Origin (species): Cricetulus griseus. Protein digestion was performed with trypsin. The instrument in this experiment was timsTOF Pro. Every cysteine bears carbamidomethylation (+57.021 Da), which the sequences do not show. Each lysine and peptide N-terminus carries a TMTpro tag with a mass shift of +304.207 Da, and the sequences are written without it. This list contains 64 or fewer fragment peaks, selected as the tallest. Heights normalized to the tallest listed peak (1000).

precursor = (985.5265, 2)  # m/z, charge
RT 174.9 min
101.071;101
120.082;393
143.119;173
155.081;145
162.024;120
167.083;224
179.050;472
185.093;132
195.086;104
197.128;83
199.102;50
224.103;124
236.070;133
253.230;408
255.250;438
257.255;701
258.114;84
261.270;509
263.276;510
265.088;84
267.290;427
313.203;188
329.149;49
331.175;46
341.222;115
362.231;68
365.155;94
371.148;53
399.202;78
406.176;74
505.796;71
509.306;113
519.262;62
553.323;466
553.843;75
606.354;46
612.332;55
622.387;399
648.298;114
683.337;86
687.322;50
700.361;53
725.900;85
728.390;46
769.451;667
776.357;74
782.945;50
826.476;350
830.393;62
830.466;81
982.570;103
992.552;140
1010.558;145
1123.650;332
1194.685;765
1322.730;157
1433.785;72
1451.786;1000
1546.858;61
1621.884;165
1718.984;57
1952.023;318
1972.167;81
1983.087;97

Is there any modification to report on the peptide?
Negative.

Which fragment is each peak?
  179.050 y1
  236.070 y2
  406.176 y4
  519.262 y5
  648.298 y6
  776.357 y7
  362.231 b1
  509.306 b2
  622.387 b3
  769.451 b4
  826.476 b5
  1010.558 b7
  1123.650 b8
  1194.685 b9
  1322.730 b10
  1451.786 b11
  1621.884 b13
  992.552 b7-H2O
  1433.785 b11-H2O
  1546.858 b12-H2O
  982.570 a7
  155.081 internal GP
  167.083 internal PS-H2O
  185.093 internal PS
  101.071 immonium Q
  120.082 immonium F

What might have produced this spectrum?
GFLFGPSLAQELGLGC
Probability: 0.99